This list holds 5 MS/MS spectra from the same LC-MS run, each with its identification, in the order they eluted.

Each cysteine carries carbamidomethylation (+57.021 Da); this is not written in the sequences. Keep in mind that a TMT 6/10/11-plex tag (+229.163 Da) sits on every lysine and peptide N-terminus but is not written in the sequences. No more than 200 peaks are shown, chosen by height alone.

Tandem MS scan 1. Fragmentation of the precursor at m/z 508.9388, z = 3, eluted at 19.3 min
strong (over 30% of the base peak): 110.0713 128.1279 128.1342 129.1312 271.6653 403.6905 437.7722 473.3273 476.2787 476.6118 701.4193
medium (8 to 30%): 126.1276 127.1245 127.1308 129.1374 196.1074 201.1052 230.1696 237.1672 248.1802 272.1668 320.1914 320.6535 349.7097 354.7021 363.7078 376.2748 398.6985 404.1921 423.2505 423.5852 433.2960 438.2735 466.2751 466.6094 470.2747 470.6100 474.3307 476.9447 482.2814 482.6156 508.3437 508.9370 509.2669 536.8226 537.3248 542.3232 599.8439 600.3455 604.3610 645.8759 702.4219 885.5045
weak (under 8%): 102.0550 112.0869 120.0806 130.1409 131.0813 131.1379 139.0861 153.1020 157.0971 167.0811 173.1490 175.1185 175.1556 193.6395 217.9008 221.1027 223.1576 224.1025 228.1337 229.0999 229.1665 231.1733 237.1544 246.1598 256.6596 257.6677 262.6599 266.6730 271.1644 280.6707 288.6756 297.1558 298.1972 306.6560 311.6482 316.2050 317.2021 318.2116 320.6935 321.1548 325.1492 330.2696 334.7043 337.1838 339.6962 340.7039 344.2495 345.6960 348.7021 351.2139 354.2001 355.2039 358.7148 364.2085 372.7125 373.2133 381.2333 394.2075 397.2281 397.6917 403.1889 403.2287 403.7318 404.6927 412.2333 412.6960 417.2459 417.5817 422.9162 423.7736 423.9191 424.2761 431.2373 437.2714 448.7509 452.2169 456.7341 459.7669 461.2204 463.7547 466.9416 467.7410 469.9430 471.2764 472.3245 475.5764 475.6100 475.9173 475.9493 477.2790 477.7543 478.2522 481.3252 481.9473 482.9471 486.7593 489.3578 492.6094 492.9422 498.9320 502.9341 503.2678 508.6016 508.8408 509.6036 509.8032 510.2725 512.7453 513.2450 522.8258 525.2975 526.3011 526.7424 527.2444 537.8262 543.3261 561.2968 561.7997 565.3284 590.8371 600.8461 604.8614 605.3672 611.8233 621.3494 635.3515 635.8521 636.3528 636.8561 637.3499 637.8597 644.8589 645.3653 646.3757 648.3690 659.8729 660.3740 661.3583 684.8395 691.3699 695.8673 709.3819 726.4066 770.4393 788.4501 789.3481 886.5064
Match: RSS[+79.9663]PSPMPK 95%
Modifications: phosphorylation on S3
Monoisotopic mass: 1523.7937 Da
Bond coverage: 8 of 8
Order taken from the database: none
Identified fragments:
* 376.2748 = y1
* 473.3273 = y2
* 237.1672 = y2²⁺
* 701.4193 = y4
* 351.2139 = y4²⁺
* 788.4501 = y5
* 885.5045 = y6
* 193.6395 = b1²⁺
* 237.1544 = b2²⁺
* 320.6535 = b3²⁺
* 412.6960 = b5²⁺
* 461.2204 = b6²⁺
* 526.7424 = b7²⁺
* 770.4393 = y5-H2O
* 542.3232 = b3-H3PO4
* 271.6653 = b3-H3PO4²⁺
* 311.6482 = b3-H2O²⁺
* 320.1914 = b4-H3PO4²⁺
* 726.4066 = b5-H3PO4
* 363.7078 = b5-H3PO4²⁺
* 403.6905 = b5-H2O²⁺
* 412.2333 = b6-H3PO4²⁺
* 452.2169 = b6-H2O²⁺
* 477.7543 = b7-H3PO4²⁺
* 476.2787 = precursor-H3PO4³⁺
* 502.9341 = precursor-H2O³⁺
* 508.9370 = precursor³⁺
* 201.1052 = internal PM-CO
* 229.0999 = internal PM
* 112.0869 = imm. R-NH3
* 230.1696 = cleaved tag
* 126.1276 = reporter
* 127.1245 = reporter
* 127.1308 = reporter
* 128.1279 = reporter
* 128.1342 = reporter
* 129.1312 = reporter
* 129.1374 = reporter
* 130.1409 = reporter
* 131.1379 = reporter
* 231.1733 = cleaved tag M+1
* 272.1668 = b3-H3PO4²⁺ M+1
* 320.6935 = b4-H3PO4²⁺ M+1
* 321.1548 = b3²⁺ M+1
* 364.2085 = b5-H3PO4²⁺ M+1
* 404.1921 = b5-H2O²⁺ M+1
* 404.6927 = b5-H2O²⁺ M+2
* 474.3307 = y2 M+1
* 476.6118 = precursor-H3PO4³⁺ M+1
* 476.9447 = precursor-H3PO4³⁺ M+2
* 477.2790 = precursor-H3PO4³⁺ M+3
* 478.2522 = b7-H3PO4²⁺ M+1
* 503.2678 = precursor-H2O³⁺ M+1
* 509.2669 = precursor³⁺ M+1
* 509.6036 = precursor³⁺ M+2
* 527.2444 = b7²⁺ M+1
* 543.3261 = b3-H3PO4 M+1
* 702.4219 = y4 M+1
* 886.5064 = y6 M+1

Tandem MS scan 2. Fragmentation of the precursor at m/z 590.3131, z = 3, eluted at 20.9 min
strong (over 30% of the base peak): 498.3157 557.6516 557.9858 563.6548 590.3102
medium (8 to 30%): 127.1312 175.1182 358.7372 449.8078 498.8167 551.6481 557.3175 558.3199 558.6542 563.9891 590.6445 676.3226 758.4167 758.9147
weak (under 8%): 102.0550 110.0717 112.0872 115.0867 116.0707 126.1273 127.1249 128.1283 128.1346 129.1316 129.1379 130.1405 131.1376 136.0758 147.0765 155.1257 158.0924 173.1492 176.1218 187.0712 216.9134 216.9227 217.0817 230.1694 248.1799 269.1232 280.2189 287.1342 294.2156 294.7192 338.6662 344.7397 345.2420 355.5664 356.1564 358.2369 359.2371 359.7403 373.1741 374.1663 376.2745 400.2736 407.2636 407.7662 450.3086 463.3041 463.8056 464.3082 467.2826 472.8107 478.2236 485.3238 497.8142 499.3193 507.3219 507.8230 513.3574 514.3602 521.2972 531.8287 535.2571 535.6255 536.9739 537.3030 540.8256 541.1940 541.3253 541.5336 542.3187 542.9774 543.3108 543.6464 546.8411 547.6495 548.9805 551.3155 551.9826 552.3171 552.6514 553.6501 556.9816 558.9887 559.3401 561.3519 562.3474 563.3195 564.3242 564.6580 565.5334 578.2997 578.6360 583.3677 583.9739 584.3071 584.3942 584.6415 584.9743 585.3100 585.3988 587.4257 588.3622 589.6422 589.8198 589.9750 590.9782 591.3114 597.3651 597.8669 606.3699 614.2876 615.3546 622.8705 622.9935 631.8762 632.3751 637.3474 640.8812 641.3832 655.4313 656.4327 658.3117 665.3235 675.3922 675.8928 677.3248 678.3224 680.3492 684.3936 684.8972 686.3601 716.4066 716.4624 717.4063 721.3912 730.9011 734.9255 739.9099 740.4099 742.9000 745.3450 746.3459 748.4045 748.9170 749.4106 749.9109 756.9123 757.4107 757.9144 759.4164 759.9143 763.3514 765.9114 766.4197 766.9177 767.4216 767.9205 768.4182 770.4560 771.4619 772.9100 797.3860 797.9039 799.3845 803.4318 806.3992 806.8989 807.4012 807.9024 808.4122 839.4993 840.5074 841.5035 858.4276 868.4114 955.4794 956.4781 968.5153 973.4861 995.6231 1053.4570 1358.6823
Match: KEPIS[+79.9663]PTSSER 99%
Modifications: phosphorylation on S5
Monoisotopic mass: 1767.9174 Da
Bond coverage: 7 of 10
Order taken from the database: P6-T7, S8-E10
Identified fragments:
* 175.1182 = y1
* 478.2236 = y4
* 676.3226 = y6
* 338.6662 = y6²⁺
* 1053.4570 = y9
* 587.4257 = b1
* 294.2156 = b1²⁺
* 716.4624 = b2
* 358.7372 = b2²⁺
* 407.2636 = b3²⁺
* 463.8056 = b4²⁺
* 797.9039 = b10²⁺
* 158.0924 = y1-NH3
* 287.1342 = y2-NH3
* 374.1663 = y3-NH3
* 658.3117 = y6-H2O
* 745.3450 = y7-H3PO4
* 858.4276 = y8-H3PO4
* 955.4794 = y9-H3PO4
* 995.6231 = b5-H3PO4
* 498.3157 = b5-H3PO4²⁺
* 546.8411 = b6-H3PO4²⁺
* 597.3651 = b7-H3PO4²⁺
* 637.3474 = b7-H2O²⁺
* 640.8812 = b8-H3PO4²⁺
* 684.3936 = b9-H3PO4²⁺
* 748.9170 = b10-H3PO4²⁺
* 557.6516 = precursor-H3PO4³⁺
* 584.3071 = precursor-H2O³⁺
* 590.3102 = precursor³⁺
* 217.0817 = internal SE
* 102.0550 = imm. E
* 112.0872 = imm. R-NH3
* 230.1694 = cleaved tag
* 126.1273 = reporter
* 127.1249 = reporter
* 127.1312 = reporter
* 128.1283 = reporter
* 128.1346 = reporter
* 129.1316 = reporter
* 129.1379 = reporter
* 130.1405 = reporter
* 131.1376 = reporter
* 176.1218 = y1 M+1
* 294.7192 = b1²⁺ M+1
* 359.2371 = b2²⁺ M+1
* 359.7403 = b2²⁺ M+2
* 407.7662 = b3²⁺ M+1
* 464.3082 = b4²⁺ M+1
* 498.8167 = b5-H3PO4²⁺ M+1
* 499.3193 = b5-H3PO4²⁺ M+2
* 557.9858 = precursor-H3PO4³⁺ M+1
* 558.3199 = precursor-H3PO4³⁺ M+2
* 558.6542 = precursor-H3PO4³⁺ M+3
* 584.6415 = precursor-H2O³⁺ M+1
* 584.9743 = precursor-H2O³⁺ M+2
* 585.3100 = precursor-H2O³⁺ M+3
* 590.6445 = precursor³⁺ M+1
* 590.9782 = precursor³⁺ M+2
* 591.3114 = precursor³⁺ M+3
* 597.8669 = b7-H3PO4²⁺ M+1
* 641.3832 = b8-H3PO4²⁺ M+1
* 677.3248 = y6 M+1
* 678.3224 = y6 M+2
* 684.8972 = b9-H3PO4²⁺ M+1
* 746.3459 = y7-H3PO4 M+1
* 956.4781 = y9-H3PO4 M+1

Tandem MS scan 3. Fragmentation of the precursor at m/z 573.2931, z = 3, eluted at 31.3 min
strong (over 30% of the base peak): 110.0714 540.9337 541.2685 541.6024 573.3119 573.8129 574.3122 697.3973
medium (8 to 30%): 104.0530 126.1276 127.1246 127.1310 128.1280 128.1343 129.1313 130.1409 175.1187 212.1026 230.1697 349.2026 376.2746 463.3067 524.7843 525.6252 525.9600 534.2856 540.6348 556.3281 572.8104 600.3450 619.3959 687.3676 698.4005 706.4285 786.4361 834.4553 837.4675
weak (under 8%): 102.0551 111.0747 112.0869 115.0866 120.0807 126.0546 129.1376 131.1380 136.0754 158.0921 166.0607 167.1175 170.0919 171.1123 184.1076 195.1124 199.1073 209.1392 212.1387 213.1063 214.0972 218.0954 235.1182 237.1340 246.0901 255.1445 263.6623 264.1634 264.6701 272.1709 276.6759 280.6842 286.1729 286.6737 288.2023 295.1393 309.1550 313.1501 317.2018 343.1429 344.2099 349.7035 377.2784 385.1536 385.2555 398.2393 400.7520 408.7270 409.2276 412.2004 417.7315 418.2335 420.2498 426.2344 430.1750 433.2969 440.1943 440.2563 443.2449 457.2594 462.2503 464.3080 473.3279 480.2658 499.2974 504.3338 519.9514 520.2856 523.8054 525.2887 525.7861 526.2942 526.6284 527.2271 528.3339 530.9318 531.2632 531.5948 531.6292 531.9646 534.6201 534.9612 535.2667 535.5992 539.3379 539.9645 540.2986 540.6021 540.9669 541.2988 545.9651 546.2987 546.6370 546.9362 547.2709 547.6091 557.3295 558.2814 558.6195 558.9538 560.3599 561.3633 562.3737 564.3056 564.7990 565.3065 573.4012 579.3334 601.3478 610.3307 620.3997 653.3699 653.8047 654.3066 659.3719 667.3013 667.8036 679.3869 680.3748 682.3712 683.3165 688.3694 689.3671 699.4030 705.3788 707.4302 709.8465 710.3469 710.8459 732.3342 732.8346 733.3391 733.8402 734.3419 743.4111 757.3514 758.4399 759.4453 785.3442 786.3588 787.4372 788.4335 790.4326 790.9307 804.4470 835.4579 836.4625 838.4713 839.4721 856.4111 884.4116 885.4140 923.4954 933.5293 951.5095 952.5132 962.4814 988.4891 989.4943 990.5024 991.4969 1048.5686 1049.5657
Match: SGS[+79.9663]IMVHPTNLPR 90%; S[+79.9663]GSIMVHPTNLPR 5%
The site of the modification is ambiguous.
Modifications: phosphorylation on S3
Monoisotopic mass: 1716.8585 Da
Bond coverage: 9 of 12
Order taken from the database: G2-M5
Identified fragments under the best match:
* 175.1187 = y1
* 272.1709 = y2
* 385.2555 = y3
* 499.2974 = y4
* 600.3450 = y5
* 697.3973 = y6
* 349.2026 = y6²⁺
* 834.4553 = y7
* 417.7315 = y7²⁺
* 933.5293 = y8
* 317.2018 = b1
* 785.3442 = b5
* 884.4116 = b6
* 158.0921 = y1-NH3
* 255.1445 = y2-NH3
* 679.3869 = y6-H2O
* 680.3748 = y6-NH3
* 408.7270 = y7-H2O²⁺
* 443.2449 = b3-H3PO4
* 556.3281 = b4-H3PO4
* 687.3676 = b5-H3PO4
* 786.4361 = b6-H3PO4
* 923.4954 = b7-H3PO4
* 462.2503 = b7-H3PO4²⁺
* 757.3514 = a5
* 540.6348 = precursor-H3PO4³⁺
* 171.1123 = internal PT-CO
* 199.1073 = internal PT
* 209.1392 = internal VH-CO
* 235.1182 = internal HP
* 237.1340 = internal VH
* 295.1393 = internal PTN-H2O
* 313.1501 = internal PTN
* 426.2344 = internal PTNL
* 104.0530 = imm. M
* 110.0714 = imm. H
* 112.0869 = imm. R-NH3
* 230.1697 = cleaved tag
* 126.1276 = reporter
* 127.1246 = reporter
* 127.1310 = reporter
* 128.1280 = reporter
* 128.1343 = reporter
* 129.1313 = reporter
* 129.1376 = reporter
* 130.1409 = reporter
* 131.1380 = reporter
* 111.0747 = imm. H M+1
* 349.7035 = y6²⁺ M+1
* 409.2276 = y7-H2O²⁺ M+1
* 418.2335 = y7²⁺ M+1
* 540.9669 = precursor-H3PO4³⁺ M+1
* 541.2988 = precursor-H3PO4³⁺ M+2
* 557.3295 = b4-H3PO4 M+1
* 601.3478 = y5 M+1
* 688.3694 = b5-H3PO4 M+1
* 689.3671 = b5-H3PO4 M+2
* 698.4005 = y6 M+1
* 699.4030 = y6 M+2
* 787.4372 = b6-H3PO4 M+1
* 788.4335 = b6-H3PO4 M+2
* 835.4579 = y7 M+1
* 836.4625 = y7 M+2
* 885.4140 = b6 M+1

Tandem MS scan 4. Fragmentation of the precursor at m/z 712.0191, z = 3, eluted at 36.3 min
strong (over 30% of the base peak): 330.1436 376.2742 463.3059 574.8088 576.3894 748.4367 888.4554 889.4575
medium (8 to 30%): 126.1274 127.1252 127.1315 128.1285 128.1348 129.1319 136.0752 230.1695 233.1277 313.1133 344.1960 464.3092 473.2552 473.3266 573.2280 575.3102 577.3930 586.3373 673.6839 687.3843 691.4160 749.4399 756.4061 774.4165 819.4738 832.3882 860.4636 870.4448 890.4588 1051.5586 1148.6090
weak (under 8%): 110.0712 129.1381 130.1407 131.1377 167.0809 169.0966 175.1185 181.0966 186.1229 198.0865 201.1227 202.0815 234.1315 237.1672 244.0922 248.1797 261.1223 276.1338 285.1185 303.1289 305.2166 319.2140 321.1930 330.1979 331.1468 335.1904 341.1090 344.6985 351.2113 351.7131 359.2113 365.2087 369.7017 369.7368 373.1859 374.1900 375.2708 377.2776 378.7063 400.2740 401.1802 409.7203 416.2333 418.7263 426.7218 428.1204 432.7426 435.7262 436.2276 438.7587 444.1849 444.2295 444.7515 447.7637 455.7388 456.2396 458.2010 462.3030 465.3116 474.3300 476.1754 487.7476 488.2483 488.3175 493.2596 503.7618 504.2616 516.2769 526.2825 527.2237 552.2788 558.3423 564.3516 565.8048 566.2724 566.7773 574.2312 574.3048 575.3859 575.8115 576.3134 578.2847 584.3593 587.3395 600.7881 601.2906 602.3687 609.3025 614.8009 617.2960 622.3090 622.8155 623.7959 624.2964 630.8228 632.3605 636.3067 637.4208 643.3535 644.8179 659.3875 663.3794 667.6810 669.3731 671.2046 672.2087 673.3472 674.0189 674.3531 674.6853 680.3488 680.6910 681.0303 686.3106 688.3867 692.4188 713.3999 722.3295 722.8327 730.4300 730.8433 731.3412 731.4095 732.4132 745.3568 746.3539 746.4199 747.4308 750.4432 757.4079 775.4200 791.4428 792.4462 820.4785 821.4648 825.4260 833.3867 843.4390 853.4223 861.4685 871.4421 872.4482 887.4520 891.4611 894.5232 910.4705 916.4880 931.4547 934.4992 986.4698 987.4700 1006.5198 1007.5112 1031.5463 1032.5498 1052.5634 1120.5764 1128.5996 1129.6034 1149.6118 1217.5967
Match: EGGLTSNPYS[+79.9663]AGDLSK 99%
Modifications: phosphorylation on S10
Monoisotopic mass: 2133.0397 Da
Bond coverage: 14 of 15
Order taken from the database: P8-Y9
Identified fragments:
* 376.2742 = y1
* 463.3059 = y2
* 576.3894 = y3
* 691.4160 = y4
* 748.4367 = y5
* 819.4738 = y6
* 986.4698 = y7
* 623.7959 = y9²⁺
* 359.2113 = b1
* 416.2333 = b2
* 473.2552 = b3
* 586.3373 = b4
* 687.3843 = b5
* 774.4165 = b6
* 888.4554 = b7
* 730.4300 = y5-H2O
* 731.4095 = y5-NH3
* 444.7515 = y7-H3PO4²⁺
* 1051.5586 = y8-H3PO4
* 526.2825 = y8-H3PO4²⁺
* 1148.6090 = y9-H3PO4
* 574.8088 = y9-H3PO4²⁺
* 669.3731 = b5-H2O
* 756.4061 = b6-H2O
* 870.4448 = b7-H2O
* 1217.5967 = b10-H3PO4
* 558.3423 = a4
* 659.3875 = a5
* 746.4199 = a6
* 860.4636 = a7
* 201.1227 = internal LS
* 202.0815 = internal SN
* 233.1277 = internal PY-CO
* 244.0922 = internal AGD
* 261.1223 = internal PY
* 285.1185 = internal TSN-H2O
* 303.1289 = internal TSN
* 428.1204 = internal PYS[+79.9663]
* 671.2046 = internal PYS[+79.9663]AGD
* 136.0752 = imm. Y
* 230.1695 = cleaved tag
* 126.1274 = reporter
* 127.1252 = reporter
* 127.1315 = reporter
* 128.1285 = reporter
* 128.1348 = reporter
* 129.1319 = reporter
* 129.1381 = reporter
* 130.1407 = reporter
* 131.1377 = reporter
* 234.1315 = internal PY-CO M+1
* 377.2776 = y1 M+1
* 464.3092 = y2 M+1
* 465.3116 = y2 M+2
* 575.3102 = y9-H3PO4²⁺ M+1
* 575.8115 = y9-H3PO4²⁺ M+2
* 576.3134 = y9-H3PO4²⁺ M+3
* 577.3930 = y3 M+1
* 587.3395 = b4 M+1
* 624.2964 = y9²⁺ M+1
* 672.2087 = internal PYS[+79.9663]AGD M+1
* 688.3867 = b5 M+1
* 692.4188 = y4 M+1
* 732.4132 = y5-NH3 M+1
* 749.4399 = y5 M+1
* 750.4432 = y5 M+2
* 757.4079 = b6-H2O M+1
* 775.4200 = b6 M+1
* 820.4785 = y6 M+1
* 861.4685 = a7 M+1
* 871.4421 = b7-H2O M+1
* 872.4482 = b7-H2O M+2
* 889.4575 = b7 M+1
* 890.4588 = b7 M+2
* 891.4611 = b7 M+3
* 987.4700 = y7 M+1
* 1052.5634 = y8-H3PO4 M+1
* 1149.6118 = y9-H3PO4 M+1

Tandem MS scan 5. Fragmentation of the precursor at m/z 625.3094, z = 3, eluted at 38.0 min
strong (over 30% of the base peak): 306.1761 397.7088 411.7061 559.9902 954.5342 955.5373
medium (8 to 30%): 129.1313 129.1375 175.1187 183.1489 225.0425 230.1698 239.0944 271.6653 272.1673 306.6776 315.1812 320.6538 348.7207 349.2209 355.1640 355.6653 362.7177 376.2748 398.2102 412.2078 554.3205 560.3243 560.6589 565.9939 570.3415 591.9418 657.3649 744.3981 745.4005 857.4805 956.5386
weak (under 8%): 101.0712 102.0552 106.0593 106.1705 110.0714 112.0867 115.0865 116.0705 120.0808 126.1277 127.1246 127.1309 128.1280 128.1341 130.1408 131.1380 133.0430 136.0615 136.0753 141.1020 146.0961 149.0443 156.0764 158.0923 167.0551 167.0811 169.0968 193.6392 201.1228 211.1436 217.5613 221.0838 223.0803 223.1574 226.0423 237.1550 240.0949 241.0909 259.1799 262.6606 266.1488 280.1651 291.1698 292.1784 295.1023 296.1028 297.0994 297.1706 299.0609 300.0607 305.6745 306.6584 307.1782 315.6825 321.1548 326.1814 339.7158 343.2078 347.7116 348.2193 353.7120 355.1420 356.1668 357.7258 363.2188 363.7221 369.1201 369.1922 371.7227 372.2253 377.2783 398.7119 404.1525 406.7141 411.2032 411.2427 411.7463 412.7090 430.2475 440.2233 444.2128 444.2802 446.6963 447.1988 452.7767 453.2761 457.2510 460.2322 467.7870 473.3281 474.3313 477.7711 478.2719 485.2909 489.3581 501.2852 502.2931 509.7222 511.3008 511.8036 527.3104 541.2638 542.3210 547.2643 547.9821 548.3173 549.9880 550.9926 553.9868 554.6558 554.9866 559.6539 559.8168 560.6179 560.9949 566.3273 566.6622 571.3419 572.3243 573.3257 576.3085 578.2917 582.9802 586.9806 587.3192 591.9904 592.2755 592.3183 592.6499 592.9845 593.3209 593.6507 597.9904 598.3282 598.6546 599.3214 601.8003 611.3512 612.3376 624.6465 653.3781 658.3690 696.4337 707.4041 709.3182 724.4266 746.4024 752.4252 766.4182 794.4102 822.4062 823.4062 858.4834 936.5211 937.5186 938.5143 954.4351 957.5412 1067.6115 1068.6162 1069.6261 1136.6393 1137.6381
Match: RSS[+79.9663]S[+79.9663]LPLSSLNPAR 85%; RS[+79.9663]SS[+79.9663]LPLSSLNPAR 15%
The site of the modification is ambiguous.
Modifications: phosphorylation on S3 and phosphorylation on S4
Monoisotopic mass: 1872.9063 Da
Bond coverage: 11 of 13
Order taken from the database: S9-L10, P12-A13
Identified fragments under the best match:
* 175.1187 = y1
* 343.2078 = y3
* 457.2510 = y4
* 657.3649 = y6
* 744.3981 = y7
* 857.4805 = y8
* 954.5342 = y9
* 477.7711 = y9²⁺
* 1067.6115 = y10
* 412.2078 = y11³⁺
* 193.6392 = b1²⁺
* 237.1550 = b2²⁺
* 320.6538 = b3²⁺
* 404.1525 = b4²⁺
* 158.0923 = y1-NH3
* 326.1814 = y3-NH3
* 440.2233 = y4-NH3
* 936.5211 = y9-H2O
* 1136.6393 = y11-H3PO4
* 542.3210 = b3-H3PO4
* 271.6653 = b3-H3PO4²⁺
* 709.3182 = b4-H3PO4
* 355.1640 = b4-H3PO4²⁺
* 822.4062 = b5-H3PO4
* 411.7061 = b5-H3PO4²⁺
* 460.2322 = b6-H3PO4²⁺
* 612.3376 = internal PLSSLN
* 112.0867 = imm. R-NH3
* 230.1698 = cleaved tag
* 126.1277 = reporter
* 127.1246 = reporter
* 127.1309 = reporter
* 128.1280 = reporter
* 128.1341 = reporter
* 129.1313 = reporter
* 129.1375 = reporter
* 130.1408 = reporter
* 131.1380 = reporter
* 272.1673 = b3-H3PO4²⁺ M+1
* 321.1548 = b3²⁺ M+1
* 355.6653 = b4-H3PO4²⁺ M+1
* 356.1668 = b4-H3PO4²⁺ M+2
* 478.2719 = y9²⁺ M+1
* 658.3690 = y6 M+1
* 745.4005 = y7 M+1
* 746.4024 = y7 M+2
* 823.4062 = b5-H3PO4 M+1
* 858.4834 = y8 M+1
* 937.5186 = y9-H2O M+1
* 938.5143 = y9-H2O M+2
* 955.5373 = y9 M+1
* 956.5386 = y9 M+2
* 957.5412 = y9 M+3
* 1068.6162 = y10 M+1
* 1069.6261 = y10 M+2
* 1137.6381 = y11-H3PO4 M+1

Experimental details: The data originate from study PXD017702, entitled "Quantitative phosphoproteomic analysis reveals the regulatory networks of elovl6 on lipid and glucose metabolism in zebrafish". The biological material was derived from Danio rerio. The study asks how loss of the fatty acid elongase elovl6 rewires lipid and glucose metabolism in zebrafish liver. Livers of wild-type and elovl6 knockout fish (three fish pooled per sample, three samples per genotype) were analysed by transcriptomics, TMT proteomics and TMT phosphoproteomics. These runs are high-pH fractions of one TMT-labelled, phosphopeptide-enriched pool holding both genotypes. Conditions of this sample: material: liver; extract: IMAC phosphopeptide enrichment; tmt mix: wild type and elovl6 knockout livers. Digestion protease: trypsin. Precursors were fragmented using HCD; instrument: Q Exactive Plus.